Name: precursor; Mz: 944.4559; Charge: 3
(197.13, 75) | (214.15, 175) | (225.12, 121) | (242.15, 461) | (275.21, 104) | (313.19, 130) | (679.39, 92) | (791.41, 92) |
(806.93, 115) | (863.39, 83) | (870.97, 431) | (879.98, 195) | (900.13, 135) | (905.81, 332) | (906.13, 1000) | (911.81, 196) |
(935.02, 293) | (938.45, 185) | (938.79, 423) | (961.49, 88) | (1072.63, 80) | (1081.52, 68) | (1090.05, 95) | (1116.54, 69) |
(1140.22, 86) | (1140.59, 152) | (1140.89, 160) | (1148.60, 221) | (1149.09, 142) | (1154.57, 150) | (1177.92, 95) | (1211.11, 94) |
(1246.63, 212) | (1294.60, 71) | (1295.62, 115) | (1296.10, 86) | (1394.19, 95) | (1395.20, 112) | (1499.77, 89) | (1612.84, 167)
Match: QLALEEQHEREGS(+79.97)GDEETLALLKR
P(correct): 70%
Runners-up: QLALEEQHEREGSGDEET(+79.97)LALLKR (5%)
Positional isomers that this scan does not fully resolve.
Precursor neutral mass: 2830.346 Da
Peak annotations under the best match: 214.15 a2+, 225.12 b2-NH3+, 242.15 b2+, 313.19 b3+, 911.81 parent-H3PO4+++, 938.45 parent-H2O+++, 938.79 parent-NH3+++, 961.49 y17-H3PO4++, 1072.63 y9+, 1090.05 y19-H3PO4++, 1154.57 y20-H3PO4++, 1211.11 y21-H3PO4++, 1246.63 y22-H3PO4++, 1295.62 y22++, 1499.77 y14-H3PO4+

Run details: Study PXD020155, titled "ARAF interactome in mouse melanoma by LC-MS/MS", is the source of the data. Derived from Mus musculus. The sample: strain: NRAS-mutated mouse melanoma cells; material: cultured melanoma cells; medium: HAM F-12 with 10% fetal bovine serum; extract: anti-ARAF immunoprecipitation, on-bead tryptic digest. For digestion, trypsin was used. The spectra come from Q Exactive HF-X, and fragmentation was by HCD.